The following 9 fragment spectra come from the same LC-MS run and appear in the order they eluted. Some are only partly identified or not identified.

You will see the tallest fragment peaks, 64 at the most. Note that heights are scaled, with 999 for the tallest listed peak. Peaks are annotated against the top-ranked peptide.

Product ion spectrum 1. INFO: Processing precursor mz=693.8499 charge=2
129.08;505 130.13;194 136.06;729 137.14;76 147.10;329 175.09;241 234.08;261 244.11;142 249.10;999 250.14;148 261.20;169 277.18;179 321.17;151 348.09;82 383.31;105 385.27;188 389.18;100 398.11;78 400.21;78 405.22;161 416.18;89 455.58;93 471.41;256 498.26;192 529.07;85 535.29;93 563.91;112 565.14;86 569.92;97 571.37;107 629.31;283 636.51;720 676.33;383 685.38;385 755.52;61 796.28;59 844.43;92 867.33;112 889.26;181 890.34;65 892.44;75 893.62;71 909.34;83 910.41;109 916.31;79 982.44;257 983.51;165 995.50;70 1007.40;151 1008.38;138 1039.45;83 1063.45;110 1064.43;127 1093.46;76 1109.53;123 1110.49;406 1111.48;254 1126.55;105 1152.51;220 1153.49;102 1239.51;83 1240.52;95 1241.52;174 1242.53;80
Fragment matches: 129.08 y1-H2O; 147.10 y1; 244.11 y2-NH3; 261.20 y2; 348.09 y3; 385.27 b3; 405.22 y4; 498.26 b4; 563.91 b11(2+); 636.51 y12(2+); 867.33 b8; 889.26 y9; 890.34 y9 iso1; 982.44 b9; 983.51 b9 iso1; 1039.45 b10; 1109.53 b11-NH3; 1126.55 b11; 1240.52 b12
Putative IDs: {"DIRIPTGNDGSNK": "95%"}
Molecular formula: C56H95N19O22; Monoisotopic mass: 1385.6899 Da; Bond coverage: 8 of 12; Observed mass: 1385.685 Da; Residues the ladder does not order: I2-R3, P5-N8

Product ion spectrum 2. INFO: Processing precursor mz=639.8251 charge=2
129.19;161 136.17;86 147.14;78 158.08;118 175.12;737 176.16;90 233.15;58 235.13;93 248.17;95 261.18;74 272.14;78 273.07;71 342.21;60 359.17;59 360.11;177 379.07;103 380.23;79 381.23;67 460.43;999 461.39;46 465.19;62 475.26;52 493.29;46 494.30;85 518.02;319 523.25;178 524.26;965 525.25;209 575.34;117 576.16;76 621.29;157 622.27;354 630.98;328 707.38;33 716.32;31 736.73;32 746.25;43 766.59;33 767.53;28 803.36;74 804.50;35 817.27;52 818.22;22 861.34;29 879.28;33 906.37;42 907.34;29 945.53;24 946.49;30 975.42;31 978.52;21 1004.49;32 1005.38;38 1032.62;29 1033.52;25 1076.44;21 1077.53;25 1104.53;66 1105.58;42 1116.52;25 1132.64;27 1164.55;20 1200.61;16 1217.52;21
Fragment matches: no assignments
Putative IDs: unassigned
Observed mass: 1277.636 Da

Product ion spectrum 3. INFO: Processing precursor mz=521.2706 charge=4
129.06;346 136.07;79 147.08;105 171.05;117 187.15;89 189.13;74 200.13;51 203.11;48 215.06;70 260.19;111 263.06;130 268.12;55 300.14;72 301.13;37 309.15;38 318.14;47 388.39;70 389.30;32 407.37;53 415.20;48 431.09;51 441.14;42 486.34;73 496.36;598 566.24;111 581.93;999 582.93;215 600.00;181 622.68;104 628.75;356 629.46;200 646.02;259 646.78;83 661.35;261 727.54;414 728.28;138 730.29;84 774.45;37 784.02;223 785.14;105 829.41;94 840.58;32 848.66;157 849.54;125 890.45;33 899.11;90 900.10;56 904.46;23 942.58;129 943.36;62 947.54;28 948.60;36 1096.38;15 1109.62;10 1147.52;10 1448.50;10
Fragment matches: no assignments
Putative IDs: unidentified
Observed mass: 2081.053 Da

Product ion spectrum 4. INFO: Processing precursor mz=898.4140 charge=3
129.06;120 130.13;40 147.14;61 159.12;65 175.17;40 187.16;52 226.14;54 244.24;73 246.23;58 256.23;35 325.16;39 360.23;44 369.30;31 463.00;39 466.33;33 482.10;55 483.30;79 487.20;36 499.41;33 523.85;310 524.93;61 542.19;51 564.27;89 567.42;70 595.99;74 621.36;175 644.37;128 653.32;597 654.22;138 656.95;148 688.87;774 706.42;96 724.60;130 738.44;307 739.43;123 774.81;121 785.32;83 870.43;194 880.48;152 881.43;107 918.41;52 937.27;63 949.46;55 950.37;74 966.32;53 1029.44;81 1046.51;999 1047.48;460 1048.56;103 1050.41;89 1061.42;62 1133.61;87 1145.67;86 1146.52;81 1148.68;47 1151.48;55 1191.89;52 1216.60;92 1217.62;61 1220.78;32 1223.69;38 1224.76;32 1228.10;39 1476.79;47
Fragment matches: no assignments
Putative IDs: unidentified
Observed mass: 2692.220 Da

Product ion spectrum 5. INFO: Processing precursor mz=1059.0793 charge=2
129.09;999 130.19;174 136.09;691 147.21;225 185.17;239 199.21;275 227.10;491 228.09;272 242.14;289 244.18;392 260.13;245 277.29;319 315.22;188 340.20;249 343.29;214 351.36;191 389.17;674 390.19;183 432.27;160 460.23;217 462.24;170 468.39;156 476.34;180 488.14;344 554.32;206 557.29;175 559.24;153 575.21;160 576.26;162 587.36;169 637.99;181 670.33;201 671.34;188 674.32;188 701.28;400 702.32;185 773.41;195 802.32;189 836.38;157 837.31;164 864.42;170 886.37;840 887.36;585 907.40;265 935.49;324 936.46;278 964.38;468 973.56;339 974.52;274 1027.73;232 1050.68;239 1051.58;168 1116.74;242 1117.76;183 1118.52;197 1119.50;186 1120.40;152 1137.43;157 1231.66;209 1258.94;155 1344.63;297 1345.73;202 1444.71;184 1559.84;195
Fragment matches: 462.24 y4; 559.24 b5; 674.32 y6 or b6; 773.41 b7; 836.38 y16(2+); 886.37 b8; 887.36 b8 iso1; 935.49 y18-H2O(2+); 1116.74 y11; 1117.76 y11 iso1; 1231.66 y12; 1344.63 y13; 1345.73 y13 iso1
Putative IDs: {"KTESIDVLDALGSNIVVSTR": "80%"}
Observed mass: 2116.144 Da

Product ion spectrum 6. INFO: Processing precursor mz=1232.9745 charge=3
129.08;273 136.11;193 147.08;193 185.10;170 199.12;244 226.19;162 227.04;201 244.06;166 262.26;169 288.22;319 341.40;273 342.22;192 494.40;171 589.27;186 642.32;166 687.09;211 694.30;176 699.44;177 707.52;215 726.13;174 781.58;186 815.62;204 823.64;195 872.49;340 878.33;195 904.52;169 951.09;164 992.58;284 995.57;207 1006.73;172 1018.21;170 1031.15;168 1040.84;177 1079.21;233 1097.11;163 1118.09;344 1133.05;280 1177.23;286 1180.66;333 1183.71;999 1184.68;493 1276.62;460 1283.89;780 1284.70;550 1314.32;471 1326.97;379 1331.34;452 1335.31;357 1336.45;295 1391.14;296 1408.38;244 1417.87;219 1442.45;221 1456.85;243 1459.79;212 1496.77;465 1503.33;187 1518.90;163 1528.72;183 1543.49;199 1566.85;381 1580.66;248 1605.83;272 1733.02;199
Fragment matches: 129.08 y1-H2O; 136.11 Y immonium; 147.08 y1; 226.19 b4(2+); 589.27 y16(3+); 694.30 b18(3+); 1040.84 b18(2+); 1133.05 b20(2+); 1183.71 b21(2+); 1276.62 b23-H2O(2+); 1417.87 y25(2+); 1442.45 b26(2+); 1496.77 b13
Putative IDs: {"YSSILDIARLYSNDIHAM(ox)ANTFGIEAALRVVEK": "35%"}
Observed mass: 3695.902 Da

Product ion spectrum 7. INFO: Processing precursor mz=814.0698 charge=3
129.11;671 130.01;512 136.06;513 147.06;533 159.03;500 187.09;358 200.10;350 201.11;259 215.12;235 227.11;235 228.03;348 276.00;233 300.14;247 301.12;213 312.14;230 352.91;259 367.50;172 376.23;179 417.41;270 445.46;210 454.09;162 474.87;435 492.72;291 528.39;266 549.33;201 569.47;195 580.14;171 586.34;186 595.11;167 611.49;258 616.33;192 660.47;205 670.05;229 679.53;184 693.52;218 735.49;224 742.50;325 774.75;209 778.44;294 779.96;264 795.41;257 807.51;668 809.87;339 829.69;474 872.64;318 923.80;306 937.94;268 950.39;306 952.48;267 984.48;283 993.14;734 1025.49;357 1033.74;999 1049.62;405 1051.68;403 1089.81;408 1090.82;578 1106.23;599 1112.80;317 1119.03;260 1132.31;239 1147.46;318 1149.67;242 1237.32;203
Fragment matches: no assignments
Putative IDs: unassigned
Observed mass: 2439.188 Da

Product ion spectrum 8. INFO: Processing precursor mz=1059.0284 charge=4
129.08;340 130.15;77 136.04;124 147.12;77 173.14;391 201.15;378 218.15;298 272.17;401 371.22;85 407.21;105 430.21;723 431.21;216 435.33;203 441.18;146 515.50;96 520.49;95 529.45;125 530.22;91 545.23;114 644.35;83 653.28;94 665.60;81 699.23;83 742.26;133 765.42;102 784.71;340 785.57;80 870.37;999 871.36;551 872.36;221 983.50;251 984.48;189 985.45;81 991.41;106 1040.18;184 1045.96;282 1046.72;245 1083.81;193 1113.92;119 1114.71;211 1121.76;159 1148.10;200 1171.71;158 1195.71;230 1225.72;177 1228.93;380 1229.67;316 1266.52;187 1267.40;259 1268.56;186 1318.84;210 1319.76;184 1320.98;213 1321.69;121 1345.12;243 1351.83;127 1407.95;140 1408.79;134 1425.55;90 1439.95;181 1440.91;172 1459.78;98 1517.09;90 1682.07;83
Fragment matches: no assignments
Putative IDs: unidentified
Observed mass: 4232.084 Da

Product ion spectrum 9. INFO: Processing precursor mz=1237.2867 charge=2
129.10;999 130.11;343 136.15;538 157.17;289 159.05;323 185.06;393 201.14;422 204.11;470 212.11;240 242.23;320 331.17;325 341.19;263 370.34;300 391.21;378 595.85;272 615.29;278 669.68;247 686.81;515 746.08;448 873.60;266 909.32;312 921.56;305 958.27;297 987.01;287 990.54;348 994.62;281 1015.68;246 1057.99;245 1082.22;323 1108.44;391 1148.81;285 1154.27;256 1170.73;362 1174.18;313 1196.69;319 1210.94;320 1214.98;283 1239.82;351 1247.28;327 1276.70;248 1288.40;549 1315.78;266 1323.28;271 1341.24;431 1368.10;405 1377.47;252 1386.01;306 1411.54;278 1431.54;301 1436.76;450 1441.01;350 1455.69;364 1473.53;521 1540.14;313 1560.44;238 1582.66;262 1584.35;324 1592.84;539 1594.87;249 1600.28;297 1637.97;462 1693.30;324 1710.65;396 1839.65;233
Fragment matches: no assignments
Putative IDs: not identified
Observed mass: 2472.559 Da

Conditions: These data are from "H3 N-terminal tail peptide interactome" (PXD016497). The sample analysed here came from Xenopus laevis. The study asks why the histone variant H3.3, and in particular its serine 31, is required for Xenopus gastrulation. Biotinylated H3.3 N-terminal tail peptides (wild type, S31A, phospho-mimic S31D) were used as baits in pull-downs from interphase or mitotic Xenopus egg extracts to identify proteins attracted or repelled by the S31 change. Sample details: material: egg extract; extract: biotinylated H3.3 N-terminal tail peptide pull-down, streptavidin beads. The digestion used trypsin. Acquisition: HCD on Orbitrap Fusion. MS2 resolution: low (0.5 m/z tolerance).